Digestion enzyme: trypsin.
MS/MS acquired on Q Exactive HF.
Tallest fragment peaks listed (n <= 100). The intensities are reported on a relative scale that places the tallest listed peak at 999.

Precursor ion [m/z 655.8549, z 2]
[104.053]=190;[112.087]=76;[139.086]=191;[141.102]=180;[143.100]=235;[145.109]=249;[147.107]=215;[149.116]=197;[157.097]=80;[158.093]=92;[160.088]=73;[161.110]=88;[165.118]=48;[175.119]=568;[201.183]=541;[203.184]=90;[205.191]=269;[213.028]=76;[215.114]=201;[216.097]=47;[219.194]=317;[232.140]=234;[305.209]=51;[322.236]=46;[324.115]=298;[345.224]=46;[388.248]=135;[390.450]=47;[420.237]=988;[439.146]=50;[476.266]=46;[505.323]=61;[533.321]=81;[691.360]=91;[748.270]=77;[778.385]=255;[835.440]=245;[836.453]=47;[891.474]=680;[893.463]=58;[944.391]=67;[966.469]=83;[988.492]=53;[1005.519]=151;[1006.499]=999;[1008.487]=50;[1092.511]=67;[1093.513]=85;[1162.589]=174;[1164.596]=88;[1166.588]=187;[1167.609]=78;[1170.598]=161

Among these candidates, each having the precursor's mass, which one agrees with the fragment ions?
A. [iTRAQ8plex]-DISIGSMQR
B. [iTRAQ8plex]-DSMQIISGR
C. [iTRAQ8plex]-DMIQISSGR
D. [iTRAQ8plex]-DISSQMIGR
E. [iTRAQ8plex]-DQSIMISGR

Pick D, [iTRAQ8plex]-DISSQMIGR. Matched fragment ions of the b and y series: 6 for A, 4 for B, 4 for C, 11 for D and 4 for E.

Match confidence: 99%
Labelled peaks: 175.119 (y1 +R); 232.140 (y2 +G); 345.224 (y3 +I); 476.266 (y4 +M); 691.360 (y6 +SQ); 778.385 (y7 +S); 891.474 (y8 +I); 420.237 (b1 +[iTRAQ8plex]-D); 533.321 (b2 +I); 835.440 (b5 +SSQ); 966.469 (b6 +M); 158.093 (y1-NH3); 215.114 (y2-NH3); 505.323 (a2); 104.053 (imm M); 112.087 (imm R-NH3)